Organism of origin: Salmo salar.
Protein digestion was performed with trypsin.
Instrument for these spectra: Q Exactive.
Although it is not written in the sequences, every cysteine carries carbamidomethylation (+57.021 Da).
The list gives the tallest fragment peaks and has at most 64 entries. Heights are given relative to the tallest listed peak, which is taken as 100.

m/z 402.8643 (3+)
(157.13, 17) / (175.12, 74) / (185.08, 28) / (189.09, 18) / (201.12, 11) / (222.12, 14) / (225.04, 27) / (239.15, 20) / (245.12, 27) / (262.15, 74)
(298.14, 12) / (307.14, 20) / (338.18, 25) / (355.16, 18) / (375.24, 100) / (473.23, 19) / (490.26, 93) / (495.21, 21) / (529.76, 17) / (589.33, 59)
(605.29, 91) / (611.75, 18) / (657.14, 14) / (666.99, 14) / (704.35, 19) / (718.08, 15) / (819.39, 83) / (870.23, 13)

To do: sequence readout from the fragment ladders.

Neutral mass 1205.571 Da (precursor m/z 402.8643, 3+).

The y ions, taken from the C-terminus, build up from water plus a proton (19.018):
y1 175.12: +156.10 = R
y2 262.15: +87.03 = S
y3 375.24: +113.09 = L/I
y4 490.26: +115.02 = D
y5 605.29: +115.03 = D
y6 704.35: +99.06 = V
y7 819.39: +115.04 = D
The whole peptide (MH+) lies 387.19 above the last y ion, matching a gap, not read here

Combined: {387.19}DVDDLSR. These steps give only the mass of each gap. I and L are not distinguished.

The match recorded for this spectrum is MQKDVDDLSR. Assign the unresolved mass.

The gap of 387.19 is MQK, calculated 387.194.
Total: 1205.571 Da calculated, 1205.571 Da from the precursor.

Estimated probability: 99%
Identified fragments: 175.12 -> y1 +R; 262.15 -> y2 +S; 375.24 -> y3 +L; 490.26 -> y4 +D; 605.29 -> y5 +D; 704.35 -> y6 +V; 819.39 -> y7 +D; 473.23 -> b8++; 245.12 -> y2-NH3; 529.76 -> y9-NH3++; 201.12 -> int(LS)